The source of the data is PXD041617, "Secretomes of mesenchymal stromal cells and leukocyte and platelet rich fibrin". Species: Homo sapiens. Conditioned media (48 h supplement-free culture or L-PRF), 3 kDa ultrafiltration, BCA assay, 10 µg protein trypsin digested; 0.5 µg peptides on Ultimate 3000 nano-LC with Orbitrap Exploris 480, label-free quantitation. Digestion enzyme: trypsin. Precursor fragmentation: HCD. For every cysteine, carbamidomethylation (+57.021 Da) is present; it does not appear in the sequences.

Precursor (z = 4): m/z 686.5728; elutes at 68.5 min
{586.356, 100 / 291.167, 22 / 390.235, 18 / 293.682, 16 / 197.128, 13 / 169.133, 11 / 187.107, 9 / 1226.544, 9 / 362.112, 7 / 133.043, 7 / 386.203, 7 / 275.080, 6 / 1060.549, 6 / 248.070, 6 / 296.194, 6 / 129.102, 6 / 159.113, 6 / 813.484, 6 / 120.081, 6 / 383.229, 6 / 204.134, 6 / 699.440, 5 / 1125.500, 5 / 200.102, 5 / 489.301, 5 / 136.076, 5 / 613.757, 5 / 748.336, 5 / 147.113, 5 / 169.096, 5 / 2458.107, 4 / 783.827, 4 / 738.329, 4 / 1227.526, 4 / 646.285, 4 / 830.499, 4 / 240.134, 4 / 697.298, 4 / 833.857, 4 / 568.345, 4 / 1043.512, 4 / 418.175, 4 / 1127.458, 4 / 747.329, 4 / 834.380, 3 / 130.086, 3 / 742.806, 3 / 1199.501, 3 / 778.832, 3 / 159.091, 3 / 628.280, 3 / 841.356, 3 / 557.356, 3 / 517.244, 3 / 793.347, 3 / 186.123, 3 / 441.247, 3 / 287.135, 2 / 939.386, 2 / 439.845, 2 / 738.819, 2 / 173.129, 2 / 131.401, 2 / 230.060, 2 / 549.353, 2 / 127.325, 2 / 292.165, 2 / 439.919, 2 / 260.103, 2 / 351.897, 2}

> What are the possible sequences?
VSAQMEYCRTPCTVSCNIPVVSGK, 99%

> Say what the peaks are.
y1-H2O at 129.102 | y1-NH3 at 130.086 | C(cam) immonium at 133.043 | Y immonium at 136.076 | y1 at 147.113 | a2 at 159.113 | b2-H2O at 169.096 | internal PV-CO at 169.133 | y2-H2O at 186.123 | b2 at 187.107 | internal PV at 197.128 | internal AQ at 200.102 | y2 at 204.134 | internal SC-H2O at 230.060 | b3-H2O at 240.134 | internal SC at 248.070 | internal CN at 275.080 | internal SAQ at 287.135 | y3 at 291.167 | y6^2 at 293.682 | internal PVV at 296.194 | internal SCN at 362.112 | internal PVVS at 383.229 | b4 at 386.203 | y4 at 390.235 | internal SAQM at 418.175 | y5 at 489.301 | b5 at 517.244 | y6-H2O at 568.345 | y6 at 586.356 | b6-H2O at 628.280 | b6 at 646.285 | y7 at 699.440 | b13-H2O^2 at 783.827 | y8 at 813.484 | b14-NH3^2 at 833.857 | y10-NH3 at 1043.512 | y10 at 1060.549

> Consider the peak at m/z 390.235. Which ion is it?
That peak, m/z 390.235, is y4: the last 4 residues (VSGK), charge 1+.

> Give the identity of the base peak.
m/z 586.356 corresponds to y6, i.e. the last 6 residues (PVVSGK), charge 1+.

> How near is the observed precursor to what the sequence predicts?
A theoretical m/z of 686.5722 puts the error at +0.8 ppm.

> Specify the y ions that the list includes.
y1, y2, y3, y4, y5, y6, y7, y8 and y10.